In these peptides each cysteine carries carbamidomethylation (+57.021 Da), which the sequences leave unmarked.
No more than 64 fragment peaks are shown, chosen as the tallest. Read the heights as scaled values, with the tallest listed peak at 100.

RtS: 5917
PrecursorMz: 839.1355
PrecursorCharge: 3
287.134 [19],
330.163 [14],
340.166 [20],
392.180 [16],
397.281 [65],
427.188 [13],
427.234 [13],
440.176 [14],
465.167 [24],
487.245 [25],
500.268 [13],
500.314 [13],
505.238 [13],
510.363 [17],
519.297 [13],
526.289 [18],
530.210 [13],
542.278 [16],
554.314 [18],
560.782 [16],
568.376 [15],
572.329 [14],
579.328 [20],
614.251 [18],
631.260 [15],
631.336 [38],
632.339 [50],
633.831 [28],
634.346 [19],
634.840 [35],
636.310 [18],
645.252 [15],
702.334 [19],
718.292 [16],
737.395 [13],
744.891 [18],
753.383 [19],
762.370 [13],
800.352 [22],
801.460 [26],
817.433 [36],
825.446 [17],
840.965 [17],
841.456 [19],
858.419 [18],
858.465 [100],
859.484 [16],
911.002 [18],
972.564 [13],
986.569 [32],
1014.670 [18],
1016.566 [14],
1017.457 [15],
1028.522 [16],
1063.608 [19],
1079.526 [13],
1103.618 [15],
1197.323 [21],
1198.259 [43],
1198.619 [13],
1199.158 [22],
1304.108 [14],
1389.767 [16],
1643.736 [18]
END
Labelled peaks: 631.336 y6, 858.465 y9, 1389.767 y14, 397.281 b4, 510.363 b5
Suggested sequence: LIAVIGDEDTVTGFLLGGIGEINAK - fairly confident, 90%
Theoretical neutral mass: 2514.3581 Da
Precursor mass error: +10.5 ppm
Explained intensity: 17%
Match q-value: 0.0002
From protein: V-type proton ATPase subunit F (BJG266_LOCUS17524, A0A818JRC3)
Protein positions: 20-44
Stretches of unproven order: L1-V4, G6-V11, T12-L16, G17-I19, G20-K25

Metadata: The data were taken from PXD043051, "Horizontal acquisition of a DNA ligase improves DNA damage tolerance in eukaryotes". Species of origin: Adineta vaga. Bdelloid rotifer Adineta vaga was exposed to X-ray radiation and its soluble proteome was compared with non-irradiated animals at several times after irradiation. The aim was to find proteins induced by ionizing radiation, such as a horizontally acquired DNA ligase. Sample details: material: whole animal soluble protein extract. enzyme=trypsin. What were the spectra measured on? timsTOF Pro.